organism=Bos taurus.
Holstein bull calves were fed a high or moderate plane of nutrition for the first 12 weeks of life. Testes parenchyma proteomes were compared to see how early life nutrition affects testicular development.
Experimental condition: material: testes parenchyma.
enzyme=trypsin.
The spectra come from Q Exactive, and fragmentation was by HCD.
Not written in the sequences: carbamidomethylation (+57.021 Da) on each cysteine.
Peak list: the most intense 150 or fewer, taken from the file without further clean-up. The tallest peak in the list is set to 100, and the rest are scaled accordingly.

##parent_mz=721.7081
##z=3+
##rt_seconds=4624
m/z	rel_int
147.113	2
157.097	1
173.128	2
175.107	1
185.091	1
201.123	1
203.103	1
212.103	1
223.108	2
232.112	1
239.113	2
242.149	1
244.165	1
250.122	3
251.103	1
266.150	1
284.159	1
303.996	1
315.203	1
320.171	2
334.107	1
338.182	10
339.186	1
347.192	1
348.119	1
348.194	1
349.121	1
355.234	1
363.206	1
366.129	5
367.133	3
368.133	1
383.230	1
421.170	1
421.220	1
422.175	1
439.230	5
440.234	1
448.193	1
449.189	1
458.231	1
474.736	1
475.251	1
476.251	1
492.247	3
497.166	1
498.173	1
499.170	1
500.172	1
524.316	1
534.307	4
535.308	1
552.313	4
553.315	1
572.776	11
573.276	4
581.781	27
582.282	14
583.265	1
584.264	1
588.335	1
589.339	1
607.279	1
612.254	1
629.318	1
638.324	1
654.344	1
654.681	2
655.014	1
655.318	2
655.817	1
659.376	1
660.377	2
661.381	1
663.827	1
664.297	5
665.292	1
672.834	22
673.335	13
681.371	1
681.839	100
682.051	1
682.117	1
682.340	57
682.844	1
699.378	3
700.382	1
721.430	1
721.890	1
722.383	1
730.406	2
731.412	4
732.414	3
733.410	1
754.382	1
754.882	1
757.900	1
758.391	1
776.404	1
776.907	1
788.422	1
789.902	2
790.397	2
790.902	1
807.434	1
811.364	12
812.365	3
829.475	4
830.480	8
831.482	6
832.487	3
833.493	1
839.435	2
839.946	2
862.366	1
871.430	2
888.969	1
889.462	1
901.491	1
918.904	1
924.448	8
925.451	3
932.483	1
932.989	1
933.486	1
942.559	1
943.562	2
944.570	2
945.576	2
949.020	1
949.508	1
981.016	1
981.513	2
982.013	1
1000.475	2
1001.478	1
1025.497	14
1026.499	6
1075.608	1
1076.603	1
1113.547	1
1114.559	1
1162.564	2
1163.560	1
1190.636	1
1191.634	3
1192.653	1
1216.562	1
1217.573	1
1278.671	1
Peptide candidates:
1. TTPSVVAFTADGERLVGM(+15.99)PAK 90%
Mods: oxidation on M18
Molecular formula: C94H155N25O31S
Error: -0.8 ppm
Bonds covered: 9 of 20
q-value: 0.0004
Source protein: Stress-70 protein, mitochondrial (HSPA9, Q3ZCH0)
Protein positions: 86-106
Species: Bos taurus
Precursor neutral mass: 2162.102 Da
Residues whose order the peaks leave open: F8-R14, L15-M18, P19-A20
Peak annotations: y1 at 147.113, a2 at 175.107, b2-H2O at 185.091, y2-NH3 at 201.123, b2 at 203.103, y4-NH3++ at 223.108, y3 at 315.203, y19+++ at 654.344, y19+++ M+1 at 654.681, y19+++ M+2 at 655.014, y14-CH4SO++ at 722.383, y7 at 731.412, y7 M+1 at 732.414, y14++ at 754.382, y14++ M+1 at 754.882, y15-CH4SO++ at 757.900, y15++ at 789.902, y16-CH4SO++ at 807.434, y16++ at 839.435, y17++ at 888.969, y17++ M+1 at 889.462, y18++ at 932.483, y18++ M+1 at 932.989, y18++ M+2 at 933.486, y19++ at 981.016, y19++ M+1 at 981.513, y19++ M+2 at 982.013